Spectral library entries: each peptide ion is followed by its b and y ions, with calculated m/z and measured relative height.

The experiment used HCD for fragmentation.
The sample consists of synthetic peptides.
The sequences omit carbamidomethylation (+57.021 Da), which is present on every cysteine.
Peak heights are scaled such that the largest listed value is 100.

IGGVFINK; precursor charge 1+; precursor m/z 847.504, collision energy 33
147.113 <14> y1+
171.113 <5> b2+
228.134 <36> b3+
261.156 <100> y2+
327.203 <45> b4+
374.240 <51> y3+
474.271 <79> b5+
521.308 <57> y4+
587.355 <12> b6+
620.377 <5> y5+
677.398 <12> y6+
701.398 <4> b7+
734.420 <12> y7+

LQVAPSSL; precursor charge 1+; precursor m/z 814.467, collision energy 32
132.102 <1> y1+
219.134 <10> y2+
242.150 <83> b2+
306.166 <9> y3+
341.218 <59> b3+
403.219 <100> y4+
412.255 <14> b4+
474.256 <27> y5+

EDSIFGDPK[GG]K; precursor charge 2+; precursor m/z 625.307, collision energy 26
147.113 <3> y1+
245.077 <8> b2+
332.109 <26> b3+
389.251 <1> y2+
403.214 <4> y6++
445.193 <12> b4+
459.756 <2> y7++
486.303 <78> y3+
503.272 <6> y8++
560.785 <2> y9++
592.261 <4> b5+
601.330 <9> y4+
658.352 <56> y5+
764.310 <7> b7+
805.420 <100> y6+
918.504 <10> y7+
1005.536 <9> y8+
1120.563 <6> y9+